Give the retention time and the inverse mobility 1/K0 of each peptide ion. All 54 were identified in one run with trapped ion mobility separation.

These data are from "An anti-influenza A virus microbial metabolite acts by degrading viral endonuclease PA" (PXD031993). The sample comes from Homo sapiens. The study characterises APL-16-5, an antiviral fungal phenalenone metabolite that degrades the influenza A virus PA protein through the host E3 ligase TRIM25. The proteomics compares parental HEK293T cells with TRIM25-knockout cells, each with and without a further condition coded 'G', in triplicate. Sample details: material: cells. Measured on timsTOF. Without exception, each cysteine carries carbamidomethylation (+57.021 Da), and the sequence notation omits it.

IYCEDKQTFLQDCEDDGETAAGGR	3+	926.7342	35.1	1.004
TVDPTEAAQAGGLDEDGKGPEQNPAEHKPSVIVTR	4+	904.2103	34.9	0.986
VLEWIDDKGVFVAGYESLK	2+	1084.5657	75.1	1.257
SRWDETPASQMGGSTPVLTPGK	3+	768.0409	44.0	0.912
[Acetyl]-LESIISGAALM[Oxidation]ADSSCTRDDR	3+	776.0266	45.2	0.933
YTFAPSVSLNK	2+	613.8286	46.3	0.937
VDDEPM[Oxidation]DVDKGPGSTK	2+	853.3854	10.5	1.070
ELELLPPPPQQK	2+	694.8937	52.0	0.982
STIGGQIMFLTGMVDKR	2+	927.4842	75.8	1.237
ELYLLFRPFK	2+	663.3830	73.2	0.986
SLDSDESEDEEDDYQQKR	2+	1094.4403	13.2	1.169
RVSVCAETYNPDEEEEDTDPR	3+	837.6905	26.4	0.958
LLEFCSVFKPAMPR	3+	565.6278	67.4	0.845
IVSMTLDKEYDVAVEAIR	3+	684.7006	65.6	0.956
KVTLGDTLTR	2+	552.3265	22.0	0.900
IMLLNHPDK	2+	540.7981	25.6	0.891
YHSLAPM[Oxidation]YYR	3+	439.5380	23.9	0.764
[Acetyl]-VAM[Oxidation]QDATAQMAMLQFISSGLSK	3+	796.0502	80.3	0.929
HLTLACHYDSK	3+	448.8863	13.2	0.810
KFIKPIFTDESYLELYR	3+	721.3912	62.7	0.930
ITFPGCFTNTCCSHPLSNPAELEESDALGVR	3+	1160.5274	69.4	1.144
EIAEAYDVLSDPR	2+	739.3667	49.9	1.052
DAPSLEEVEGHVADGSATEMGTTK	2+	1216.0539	48.8	1.343
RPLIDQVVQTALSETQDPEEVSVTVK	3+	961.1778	80.0	1.042
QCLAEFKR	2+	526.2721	16.0	0.875
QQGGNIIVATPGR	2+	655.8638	28.1	0.933
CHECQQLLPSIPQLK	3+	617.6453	55.6	0.841
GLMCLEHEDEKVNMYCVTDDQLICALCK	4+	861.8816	70.5	1.054
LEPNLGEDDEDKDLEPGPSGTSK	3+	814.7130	33.4	0.945
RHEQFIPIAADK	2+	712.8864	26.4	0.992
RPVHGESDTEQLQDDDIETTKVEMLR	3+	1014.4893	37.1	1.090
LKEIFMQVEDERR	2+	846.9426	35.4	1.116
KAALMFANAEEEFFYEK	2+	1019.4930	67.9	1.223
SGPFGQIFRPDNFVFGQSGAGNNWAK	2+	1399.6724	78.4	1.349
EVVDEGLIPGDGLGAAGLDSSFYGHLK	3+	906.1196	76.3	1.178
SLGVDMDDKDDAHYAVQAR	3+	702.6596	30.6	0.960
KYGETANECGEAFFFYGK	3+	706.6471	53.3	0.885
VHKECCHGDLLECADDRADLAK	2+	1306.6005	21.8	1.294
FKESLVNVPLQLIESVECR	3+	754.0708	84.9	0.941
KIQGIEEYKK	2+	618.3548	10.1	0.942
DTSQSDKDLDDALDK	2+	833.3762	23.4	1.064
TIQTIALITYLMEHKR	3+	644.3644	78.1	0.928
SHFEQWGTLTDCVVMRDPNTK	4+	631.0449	51.5	0.859
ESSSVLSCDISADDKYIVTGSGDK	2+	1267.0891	48.8	1.314
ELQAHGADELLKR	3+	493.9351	23.6	0.804
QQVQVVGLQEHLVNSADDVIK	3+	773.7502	58.8	0.982
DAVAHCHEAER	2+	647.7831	6.5	0.957
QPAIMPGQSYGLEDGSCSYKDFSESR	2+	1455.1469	50.5	1.355
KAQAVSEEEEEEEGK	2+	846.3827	7.6	1.089
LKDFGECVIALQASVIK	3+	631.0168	67.9	0.941
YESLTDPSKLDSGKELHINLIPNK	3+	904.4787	54.2	1.004
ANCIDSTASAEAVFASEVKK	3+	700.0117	49.8	0.990
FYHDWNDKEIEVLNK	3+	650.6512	43.5	0.870
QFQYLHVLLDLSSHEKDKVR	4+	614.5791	61.6	0.879